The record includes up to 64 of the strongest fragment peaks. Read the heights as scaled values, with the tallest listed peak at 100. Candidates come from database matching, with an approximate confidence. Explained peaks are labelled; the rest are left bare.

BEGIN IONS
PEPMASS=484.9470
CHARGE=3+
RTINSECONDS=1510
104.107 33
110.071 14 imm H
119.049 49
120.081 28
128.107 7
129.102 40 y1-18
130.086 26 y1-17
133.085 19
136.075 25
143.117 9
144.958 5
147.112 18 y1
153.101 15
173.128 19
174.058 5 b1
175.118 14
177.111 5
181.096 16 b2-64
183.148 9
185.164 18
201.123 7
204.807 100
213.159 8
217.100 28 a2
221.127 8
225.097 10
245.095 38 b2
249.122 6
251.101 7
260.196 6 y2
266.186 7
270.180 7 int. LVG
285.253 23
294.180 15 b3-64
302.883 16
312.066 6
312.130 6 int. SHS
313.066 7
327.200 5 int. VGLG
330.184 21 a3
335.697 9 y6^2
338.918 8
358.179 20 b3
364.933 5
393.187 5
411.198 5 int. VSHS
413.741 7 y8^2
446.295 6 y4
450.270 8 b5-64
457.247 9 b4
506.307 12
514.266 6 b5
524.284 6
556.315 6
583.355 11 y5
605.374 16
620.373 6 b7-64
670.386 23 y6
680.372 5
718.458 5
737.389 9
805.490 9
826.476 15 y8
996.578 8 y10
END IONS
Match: (+26)-M(ox)ALVGLGVSHSVLK, 0.90
Modifications: an acetaldehyde adduct on the N-terminus and oxidation on M1
Monoisotopic mass: 1451.8170 Da
Precursor mass error: +1.5 ppm
Intensity explained: 41%
Bond coverage: 11 of 13
Protein match: Cytochrome b-c1 complex subunit 2, mitochondrial (Uqcrc2, Q9DB77)
Measured neutral mass: 1451.819 Da
Residues the ladder does not order: G7-V8, S11-V12

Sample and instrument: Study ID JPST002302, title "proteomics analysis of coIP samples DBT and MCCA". Species: Mus musculus. Recorded for this sample: treatment: anti-MCCA antibody pull-down. Digestion of the proteins employed trypsin. Fragmentation was carried out by HCD, with Q Exactive as the instrument.